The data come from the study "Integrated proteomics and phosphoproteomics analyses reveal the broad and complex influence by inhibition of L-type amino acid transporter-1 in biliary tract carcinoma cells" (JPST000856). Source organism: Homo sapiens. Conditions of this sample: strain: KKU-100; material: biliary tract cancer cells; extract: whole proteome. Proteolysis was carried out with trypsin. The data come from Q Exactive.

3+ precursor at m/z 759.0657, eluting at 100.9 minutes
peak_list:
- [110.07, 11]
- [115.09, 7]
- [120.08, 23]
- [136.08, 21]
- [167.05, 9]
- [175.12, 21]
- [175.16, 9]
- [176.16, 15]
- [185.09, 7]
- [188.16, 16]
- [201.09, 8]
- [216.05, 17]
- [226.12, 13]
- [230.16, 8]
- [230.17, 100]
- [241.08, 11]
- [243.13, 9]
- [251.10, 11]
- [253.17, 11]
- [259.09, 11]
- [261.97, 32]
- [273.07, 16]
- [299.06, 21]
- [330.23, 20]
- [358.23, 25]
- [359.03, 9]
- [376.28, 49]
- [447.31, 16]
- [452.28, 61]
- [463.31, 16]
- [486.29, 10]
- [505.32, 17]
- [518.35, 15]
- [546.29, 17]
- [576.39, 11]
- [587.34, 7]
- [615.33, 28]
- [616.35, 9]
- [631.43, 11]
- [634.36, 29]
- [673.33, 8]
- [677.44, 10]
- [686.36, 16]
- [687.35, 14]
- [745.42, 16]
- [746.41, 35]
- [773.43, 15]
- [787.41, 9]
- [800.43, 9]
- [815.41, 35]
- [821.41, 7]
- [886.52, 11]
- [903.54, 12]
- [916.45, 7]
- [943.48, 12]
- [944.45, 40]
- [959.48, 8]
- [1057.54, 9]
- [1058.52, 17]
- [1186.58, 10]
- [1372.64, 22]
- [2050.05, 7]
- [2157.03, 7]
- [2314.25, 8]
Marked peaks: 376.28 y1, 505.32 y2, 253.17 y2^2, 634.36 y3, 903.54 y5, 452.28 y5^2, 959.48 y14^2, 358.23 b1, 486.29 b2, 615.33 b3, 686.36 b4, 815.41 b5, 944.45 b6, 1057.54 b7, 1186.58 b8, 1372.64 b10, 821.41 b12^2, 616.35 y3-18, 773.43 y4-17, 886.52 y5-17, 330.23 a1, 787.41 a5, 916.45 a6, 201.09 EA internal, 241.08 EE-18 internal, 243.13 EL internal, 259.09 EE internal, 230.17 cleaved tag
Top hit: (+229.16)-QQEAEELEADIREEK(+229.16), high
Modified residues: a TMT 6/10/11-plex tag on the N-terminus and a TMT 6/10/11-plex tag on K15 | Molecular formula: C90[13C]8H161N23[15N]2O36 | Calculated mass: 2274.1745 Da | Precursor mass error: +0.3 ppm | Explained intensity: 54% | Bond coverage: 12 of 14 | Source protein: Tripartite motif-containing protein 5 (TRIM5, Q9C035) | Position in protein: 153-167 | Measured neutral mass: 2274.175 Da | Residues the ladder does not order: A9-D10, I11-R12